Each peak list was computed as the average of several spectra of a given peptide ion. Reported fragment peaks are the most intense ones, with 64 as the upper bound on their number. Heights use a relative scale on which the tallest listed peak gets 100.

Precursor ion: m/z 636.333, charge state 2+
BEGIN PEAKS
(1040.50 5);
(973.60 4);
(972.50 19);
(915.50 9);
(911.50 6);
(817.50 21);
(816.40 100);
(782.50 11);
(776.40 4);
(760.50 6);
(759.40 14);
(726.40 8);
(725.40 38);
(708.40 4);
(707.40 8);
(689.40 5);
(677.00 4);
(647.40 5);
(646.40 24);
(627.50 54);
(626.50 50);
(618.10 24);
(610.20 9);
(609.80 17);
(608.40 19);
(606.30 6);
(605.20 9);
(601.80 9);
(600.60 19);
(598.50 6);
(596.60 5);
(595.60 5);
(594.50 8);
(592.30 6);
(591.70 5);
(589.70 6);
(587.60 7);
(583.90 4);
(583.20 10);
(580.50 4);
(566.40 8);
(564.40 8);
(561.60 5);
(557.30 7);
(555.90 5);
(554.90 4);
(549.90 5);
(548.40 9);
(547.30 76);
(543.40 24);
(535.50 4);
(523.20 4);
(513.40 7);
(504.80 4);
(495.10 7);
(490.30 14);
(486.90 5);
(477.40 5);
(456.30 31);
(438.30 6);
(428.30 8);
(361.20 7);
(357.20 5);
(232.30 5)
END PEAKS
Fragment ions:
y2 +GR: 232.30
y3 +E: 361.20
y4 +E: 490.30
y5 +G: 547.30
y6 +V: 646.40
y7 +I: 759.40
y8 +G: 816.40
y9 +V: 915.50
y10 +G: 972.50
y10 2+: 486.90
y11 2+ +I: 543.40
b4: 357.20
b5 +V: 456.30
b6 +G: 513.40
b7 +I: 626.50
b8 +V: 725.40
b9 +G: 782.50
b10 +E: 911.50
b11 +E: 1040.50
b5-H2O: 438.30
b7-H2O: 608.40
b8-H2O: 707.40
a5: 428.30
p-H2O 2+: 627.50
y5 iso1: 548.40
y6 iso1: 647.40
b8-H2O iso1: 708.40
b8 iso1: 726.40
y7 iso1: 760.50
y8 iso1: 817.50
y10 iso1: 973.60
Peptide call: ADIGVGIVGEEGR
Est. probability: 0.99
Mods: none
Formula: C53H90N16O20
Calculated mass: 1270.6517 Da
Share of listed intensity explained: 72%
Stretches of unproven order: A1-D2, G12-R13

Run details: Species sampled: Schizosaccharomyces pombe. Acquired with CID fragmentation. The fragment scans are low resolution (about ±0.5 m/z).